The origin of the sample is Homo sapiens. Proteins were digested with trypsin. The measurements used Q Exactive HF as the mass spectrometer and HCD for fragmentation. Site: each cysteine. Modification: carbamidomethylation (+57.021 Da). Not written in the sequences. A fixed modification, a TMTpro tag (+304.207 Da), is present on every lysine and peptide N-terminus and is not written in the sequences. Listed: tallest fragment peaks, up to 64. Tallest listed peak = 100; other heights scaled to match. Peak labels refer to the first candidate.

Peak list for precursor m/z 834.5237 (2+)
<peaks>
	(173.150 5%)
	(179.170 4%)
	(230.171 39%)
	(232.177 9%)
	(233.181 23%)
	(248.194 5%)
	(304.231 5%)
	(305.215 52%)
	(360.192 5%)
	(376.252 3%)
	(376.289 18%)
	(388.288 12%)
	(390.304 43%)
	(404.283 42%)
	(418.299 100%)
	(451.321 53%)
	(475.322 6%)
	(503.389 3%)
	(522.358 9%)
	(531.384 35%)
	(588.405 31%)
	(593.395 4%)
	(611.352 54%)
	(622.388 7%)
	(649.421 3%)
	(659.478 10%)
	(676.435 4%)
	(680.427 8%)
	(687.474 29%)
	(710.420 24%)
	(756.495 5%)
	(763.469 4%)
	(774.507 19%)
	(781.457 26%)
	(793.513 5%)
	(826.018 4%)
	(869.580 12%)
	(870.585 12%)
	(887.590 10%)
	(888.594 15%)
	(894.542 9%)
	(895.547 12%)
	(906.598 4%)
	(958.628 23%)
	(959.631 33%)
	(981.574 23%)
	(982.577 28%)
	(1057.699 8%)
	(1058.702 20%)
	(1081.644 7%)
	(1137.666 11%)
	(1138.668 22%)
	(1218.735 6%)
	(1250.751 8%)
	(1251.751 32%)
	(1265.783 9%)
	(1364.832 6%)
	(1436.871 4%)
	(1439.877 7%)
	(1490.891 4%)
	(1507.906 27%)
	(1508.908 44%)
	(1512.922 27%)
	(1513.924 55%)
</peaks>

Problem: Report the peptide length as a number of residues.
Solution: 10 residues in total.

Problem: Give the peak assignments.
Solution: 451.321 (y1 +K), 611.352 (y2 +C), 710.420 (y3 +V), 781.457 (y4 +A), 894.542 (y5 +L), 981.574 (y6 +S), 1137.666 (y8 +GV), 1250.751 (y9 +L), 418.299 (b1 +I), 531.384 (b2 +L), 588.405 (b3 +G), 687.474 (b4 +V), 774.507 (b5 +S), 887.590 (b6 +L), 958.628 (b7 +A), 1057.699 (b8 +V), 756.495 (b5-H2O), 869.580 (b6-H2O), 390.304 (a1), 503.389 (a2), 659.478 (a4), 826.018 (parent-NH3 2+), 305.215 (cleaved tag), 870.585 (b6-H2O isotope)

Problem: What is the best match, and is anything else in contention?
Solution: ILGVSLAVCK
Confidence in the match: 99%
Other candidates: none in contention

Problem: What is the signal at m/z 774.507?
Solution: Peak at m/z 774.507, assigned b5: the first 5 residues (ILGVS), charge 1+.

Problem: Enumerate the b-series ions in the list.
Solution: b1, b2, b3, b4, b5, b6, b7 and b8.

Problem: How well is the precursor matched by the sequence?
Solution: Calculated m/z: 834.5223; error: +1.6 ppm.